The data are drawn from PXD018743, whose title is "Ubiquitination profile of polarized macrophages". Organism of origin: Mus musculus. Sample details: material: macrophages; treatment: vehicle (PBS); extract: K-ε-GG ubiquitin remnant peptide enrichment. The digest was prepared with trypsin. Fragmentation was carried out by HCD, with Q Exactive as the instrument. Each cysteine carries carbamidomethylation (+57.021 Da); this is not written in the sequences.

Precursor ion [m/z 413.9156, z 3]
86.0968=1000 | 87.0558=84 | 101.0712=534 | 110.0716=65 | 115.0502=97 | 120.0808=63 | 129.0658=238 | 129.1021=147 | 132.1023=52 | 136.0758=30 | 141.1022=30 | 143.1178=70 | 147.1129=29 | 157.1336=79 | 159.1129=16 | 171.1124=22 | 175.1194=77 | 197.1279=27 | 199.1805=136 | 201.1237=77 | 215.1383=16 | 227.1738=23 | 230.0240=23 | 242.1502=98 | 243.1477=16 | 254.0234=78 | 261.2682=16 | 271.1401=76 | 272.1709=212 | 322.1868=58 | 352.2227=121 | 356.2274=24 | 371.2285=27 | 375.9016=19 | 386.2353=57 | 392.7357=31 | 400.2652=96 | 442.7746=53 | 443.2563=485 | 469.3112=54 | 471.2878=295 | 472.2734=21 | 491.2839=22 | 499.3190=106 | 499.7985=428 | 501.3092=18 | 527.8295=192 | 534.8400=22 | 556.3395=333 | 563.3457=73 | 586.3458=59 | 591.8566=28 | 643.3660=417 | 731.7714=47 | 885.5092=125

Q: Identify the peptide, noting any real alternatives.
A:
#1 GALLK[+114.0429]GWKPR (99%)

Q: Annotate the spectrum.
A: 175.1194 y1, 272.1709 y2, 400.2652 y3, 586.3458 y4, 643.3660 y5, 322.1868 y5^2+, 885.5092 y6, 443.2563 y6^2+, 499.7985 y7^2+, 556.3395 y8^2+, 371.2285 y8^3+, 591.8566 y9^2+, 129.0658 b2, 242.1502 b3, 491.2839 y7-17^2+, 101.0712 a2, 199.1805 internal-LL-28, 227.1738 internal-LL, 356.2274 internal-LK[+114.0429], 469.3112 internal-LLK[+114.0429], 86.0968 immonium L/I